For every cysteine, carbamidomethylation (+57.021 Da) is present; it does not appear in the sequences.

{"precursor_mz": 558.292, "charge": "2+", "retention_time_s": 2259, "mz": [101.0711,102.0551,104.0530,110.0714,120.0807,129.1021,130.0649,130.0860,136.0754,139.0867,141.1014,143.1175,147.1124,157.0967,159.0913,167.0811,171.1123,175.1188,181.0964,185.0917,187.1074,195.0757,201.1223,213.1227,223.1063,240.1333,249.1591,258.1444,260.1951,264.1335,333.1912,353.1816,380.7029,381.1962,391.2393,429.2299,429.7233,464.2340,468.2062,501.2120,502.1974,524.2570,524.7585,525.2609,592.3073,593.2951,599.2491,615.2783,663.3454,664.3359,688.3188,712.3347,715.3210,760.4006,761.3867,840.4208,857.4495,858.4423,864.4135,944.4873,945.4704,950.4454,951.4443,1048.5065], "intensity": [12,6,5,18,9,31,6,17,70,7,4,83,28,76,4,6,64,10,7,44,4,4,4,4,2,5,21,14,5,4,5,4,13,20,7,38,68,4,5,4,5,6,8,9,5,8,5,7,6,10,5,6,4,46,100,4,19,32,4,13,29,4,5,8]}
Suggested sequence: AVSPPASN(+0.98)MLK, probability 0.99
Molecular formula: C48H82N12O16S; Monoisotopic mass: 1114.5692 Da; Matched intensity: 64%; Bonds covered: 8 of 10; Protein's organism: Homo sapiens; Observed mass: 1114.569 Da; Order not fixed by the main ion series: A1-V2, S7-N8
Marked peaks: 104.0530 -> imm(M), 129.1021 -> y1-H2O, 130.0860 -> y1-NH3, 143.1175 -> a2, 147.1124 -> y1, 157.0967 -> int(SP-CO), 167.0811 -> int(SP-H2O), 171.1123 -> b2, 185.0917 -> int(SP), 187.1074 -> int(VS), 240.1333 -> b3-H2O, 258.1444 -> b3, 260.1951 -> y2, 353.1816 -> int(SPPA), 381.1962 -> y7(2+), 391.2393 -> y3, 429.7233 -> y8(2+), 464.2340 -> y9-H2O(2+), 468.2062 -> int(PPASN(+0.98)), 502.1974 -> int(PASN(+0.98)M), 592.3073 -> b7-H2O, 593.2951 -> y5, 599.2491 -> int(PPASN(+0.98)M), 615.2783 -> int(PASN(+0.98)ML), 664.3359 -> y6, 761.3867 -> y7, 840.4208 -> y8-H2O, 858.4423 -> y8, 945.4704 -> y9

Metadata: Sample: Homo sapiens. Sample conditions: material: ejaculated spermatozoa. The peptides result from digestion with trypsin. Dissociation method: HCD.